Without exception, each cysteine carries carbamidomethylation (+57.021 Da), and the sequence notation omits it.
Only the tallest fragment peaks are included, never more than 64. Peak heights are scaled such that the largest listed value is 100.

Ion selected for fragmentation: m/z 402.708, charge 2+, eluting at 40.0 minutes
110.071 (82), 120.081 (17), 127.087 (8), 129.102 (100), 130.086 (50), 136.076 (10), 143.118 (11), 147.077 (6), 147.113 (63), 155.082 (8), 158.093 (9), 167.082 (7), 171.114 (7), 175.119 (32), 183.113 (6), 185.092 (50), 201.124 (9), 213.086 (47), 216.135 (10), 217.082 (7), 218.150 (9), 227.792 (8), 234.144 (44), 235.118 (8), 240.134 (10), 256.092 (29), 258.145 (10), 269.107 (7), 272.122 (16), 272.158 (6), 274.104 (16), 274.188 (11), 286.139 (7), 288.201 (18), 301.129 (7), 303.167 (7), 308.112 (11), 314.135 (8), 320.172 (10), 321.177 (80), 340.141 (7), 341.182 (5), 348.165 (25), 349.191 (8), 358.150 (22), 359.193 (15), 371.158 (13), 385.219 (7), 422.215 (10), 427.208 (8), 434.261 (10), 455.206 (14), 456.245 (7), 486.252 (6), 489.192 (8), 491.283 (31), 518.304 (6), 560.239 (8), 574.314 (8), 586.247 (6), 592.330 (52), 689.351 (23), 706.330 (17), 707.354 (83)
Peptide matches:
1) PDTGISSK: 99%
Modifications: none
Molecular formula: C33H57N9O14
Calculated monoisotopic mass: 803.4025 Da
Share of listed intensity explained: 64%
Bonds covered: 7 of 7
Peptide ends: one end was not made by the enzyme
Ion assignments:
110.071 82 none
120.081 17 none
127.087 8 none
129.102 100 y1-H2O
130.086 50 y1-NH3
136.076 10 none
143.118 11 internal GI-CO
147.077 6 none
147.113 63 y1
155.082 8 none
158.093 9 none
167.082 7 none
171.114 7 internal GI
175.119 32 none
183.113 6 internal IS-H2O
185.092 50 a2
201.124 9 internal IS
213.086 47 b2
216.135 10 y2-H2O
217.082 7 internal DT
218.150 9 none
227.792 8 none
234.144 44 y2
235.118 8 none
240.134 10 internal GIS-H2O
256.092 29 internal DTG-H2O
258.145 10 internal GIS
269.107 7 none
272.122 16 none
272.158 6 internal TGI
274.104 16 internal DTG
274.188 11 none
286.139 7 a3
288.201 18 none
301.129 7 none
303.167 7 y3-H2O
308.112 11 none
314.135 8 b3
320.172 10 none
321.177 80 y3
340.141 7 none
341.182 5 none
348.165 25 none
349.191 8 none
358.150 22 none
359.193 15 internal TGIS
371.158 13 b4
385.219 7 none
422.215 10 none
427.208 8 none
434.261 10 y4
455.206 14 none
456.245 7 none
486.252 6 none
489.192 8 none
491.283 31 y5
518.304 6 none
560.239 8 none
574.314 8 y6-H2O
586.247 6 none
592.330 52 y6
689.351 23 y7-H2O
706.330 17 none
707.354 83 y7

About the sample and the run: The sample comes from Mus musculus. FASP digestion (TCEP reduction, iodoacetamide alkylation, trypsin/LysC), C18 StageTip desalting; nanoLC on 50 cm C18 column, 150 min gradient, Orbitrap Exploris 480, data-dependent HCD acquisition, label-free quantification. The digest was prepared with trypsin. The peptide ions were fragmented by HCD; the mass spectrometer was Orbitrap Exploris 480.